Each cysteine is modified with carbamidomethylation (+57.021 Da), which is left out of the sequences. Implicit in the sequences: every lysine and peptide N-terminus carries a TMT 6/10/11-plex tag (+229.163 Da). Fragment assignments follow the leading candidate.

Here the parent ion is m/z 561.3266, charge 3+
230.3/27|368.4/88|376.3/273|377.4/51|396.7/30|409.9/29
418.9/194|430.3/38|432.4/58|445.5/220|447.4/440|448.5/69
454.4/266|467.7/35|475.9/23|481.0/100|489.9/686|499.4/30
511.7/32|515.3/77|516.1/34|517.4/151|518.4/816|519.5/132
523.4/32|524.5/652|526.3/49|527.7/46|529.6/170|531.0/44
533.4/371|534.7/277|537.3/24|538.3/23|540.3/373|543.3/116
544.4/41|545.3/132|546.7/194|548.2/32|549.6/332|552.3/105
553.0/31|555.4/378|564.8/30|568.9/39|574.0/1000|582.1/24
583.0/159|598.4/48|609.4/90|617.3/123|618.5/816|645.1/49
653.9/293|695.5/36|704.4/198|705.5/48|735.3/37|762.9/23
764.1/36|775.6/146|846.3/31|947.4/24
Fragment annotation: [(376.3, "y1"), (447.4, "y2"), (518.4, "y3"), (617.3, "y4"), (704.4, "y5"), (775.6, "y6"), (543.3, "y9(2+)"), (598.4, "b4"), (368.4, "b5(2+)"), (418.9, "b6(2+)"), (454.4, "b7(2+)"), (489.9, "b8(2+)"), (533.4, "b9(2+)"), (583.0, "b10(2+)"), (618.5, "b11(2+)"), (653.9, "b12(2+)"), (445.5, "b7-H2O(2+)"), (481.0, "b8-H2O(2+)"), (524.5, "b9-H2O(2+)"), (574.0, "b10-H2O(2+)"), (609.4, "b11-H2O(2+)"), (499.4, "a3"), (555.4, "parent-H2O(3+)"), (377.4, "y1 isotope"), (448.5, "y2 isotope"), (519.5, "y3 isotope"), (705.5, "y5 isotope")]
Putative peptide: AEPAHTAASVAAK, 99%
Modifications: only the fixed ones
Elemental formula: C68[13C]8H126N18[15N]2O22
Calculated monoisotopic mass: 1680.9565 Da
Intensity explained: 74%
Bonds covered: 9 of 12
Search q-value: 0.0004
Species: Homo sapiens
Observed mass: 1680.958 Da

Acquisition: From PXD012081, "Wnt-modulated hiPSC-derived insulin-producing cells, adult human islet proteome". Material from Homo sapiens was analysed. The sample: run type: fraction series; material: hiPSC-derived pancreatic endocrine cells and adult pancreatic islets (mixed in TMT pool); extract: basic pH reversed-phase peptide fraction. The protease used was trypsin. Recorded with CID fragmentation (instrument: Orbitrap Fusion). Fragment m/z values are accurate only to about 0.5.